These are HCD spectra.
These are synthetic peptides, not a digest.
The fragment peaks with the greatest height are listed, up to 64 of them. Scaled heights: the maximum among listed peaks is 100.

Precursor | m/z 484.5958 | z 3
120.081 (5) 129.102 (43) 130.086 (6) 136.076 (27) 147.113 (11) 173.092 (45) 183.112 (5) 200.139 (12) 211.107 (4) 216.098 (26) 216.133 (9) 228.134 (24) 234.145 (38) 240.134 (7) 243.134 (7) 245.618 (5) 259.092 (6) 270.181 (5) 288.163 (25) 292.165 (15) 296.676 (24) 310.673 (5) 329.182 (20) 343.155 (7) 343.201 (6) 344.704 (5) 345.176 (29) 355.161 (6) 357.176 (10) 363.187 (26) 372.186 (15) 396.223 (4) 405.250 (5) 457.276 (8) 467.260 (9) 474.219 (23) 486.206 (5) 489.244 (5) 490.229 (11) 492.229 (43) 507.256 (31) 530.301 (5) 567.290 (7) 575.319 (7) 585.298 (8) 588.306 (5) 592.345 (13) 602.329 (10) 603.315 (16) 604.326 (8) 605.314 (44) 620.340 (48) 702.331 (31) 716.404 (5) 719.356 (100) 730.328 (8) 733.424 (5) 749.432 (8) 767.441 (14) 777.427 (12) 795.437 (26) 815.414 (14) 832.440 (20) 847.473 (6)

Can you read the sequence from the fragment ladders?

The precursor at m/z 484.5958, charge 3+, has a neutral mass of 1450.766 Da.

The y series goes from the C-terminus, and its starting value is water plus a proton (19.018):
y1 147.113: +128.095 = K
y2 234.145: +87.032 = S
y3 363.187: +129.042 = E
y4 492.229: +129.042 = E
y5 605.314: +113.085 = L/I
y6 719.356: +114.042 = N
y7 832.440: +113.084 = L/I
Step from the final y ion to the whole peptide (MH+): 619.33 = an open gap

For the b series, read from the N-terminus and start from a proton (1.007):
b2 292.165: +291.158 = a gap that may be K + Y (this step gives no order)
b4 507.256: +215.091 = a gap that may be N + T, or Q + S (this step gives no order)
b5 620.340: +113.084 = L/I
b6 733.424: +113.084 = L/I
b7 847.473: +114.049 = N

Combined: (291.158 Da)(215.091 Da)LLNLEESK. These steps give only the mass of each gap. Any L could be I.

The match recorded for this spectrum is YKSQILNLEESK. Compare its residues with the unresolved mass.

291.158 Da is YK, whose residues add up to 291.158.
215.091 Da is SQ, whose residues add up to 215.091.
The peptide's calculated mass is 1450.767 Da.

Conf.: secure
Peak identities:
719.356: y6
620.340: b5
173.092: y3-H2O++
605.314: y5
129.102: y1-H2O
492.229: y4
234.145: y2
507.256: b4
702.331: y6-NH3
345.176: y3-H2O
136.076: Imm-Y
363.187: y3
216.098: internal-SQ
228.134: internal-LN
474.219: y4-H2O
832.440: y7
329.182: internal-SQI
603.315: b5-NH3
292.165: b2
815.414: y7-NH3
592.345: a5
200.139: internal-LN-CO
147.113: y1
490.229: b4-NH3
602.329: b5-H2O
357.176: internal-NLE
216.133: y2-H2O
457.276: internal-KSQI
243.134: internal-LE
847.473: b7
259.092: internal-EE
130.086: y1-NH3
489.244: b4-H2O
716.404: b6-NH3
733.424: b6
310.673: b5++
245.618: b4-NH3++